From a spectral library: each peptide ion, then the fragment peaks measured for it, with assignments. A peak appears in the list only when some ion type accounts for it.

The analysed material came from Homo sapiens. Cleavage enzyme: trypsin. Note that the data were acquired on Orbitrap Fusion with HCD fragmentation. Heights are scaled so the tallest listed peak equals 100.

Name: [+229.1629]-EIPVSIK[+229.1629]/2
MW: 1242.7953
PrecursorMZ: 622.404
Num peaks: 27
169.133 6 internal PV-CO
197.129 2 internal PV
211.145 2 internal IP
230.170 47 whole tag
266.151 2 internal PVS-H2O
284.159 6 internal PVS
310.210 1 internal IPV
331.217 24 a1
359.212 100 b1
376.275 29 y1
386.760 2 y5²⁺
397.241 2 internal IPVS
444.301 22 a2
472.295 41 b2
489.358 11 y2
569.350 6 b3
576.390 31 y3
640.422 3 a4
668.417 9 b4
675.460 8 y4
737.439 3 b5-H2O
754.500 2 y5-H2O
755.447 10 b5
772.511 73 y5
850.519 1 b6-H2O
868.535 3 b6
885.596 11 y6
Match probability: 99%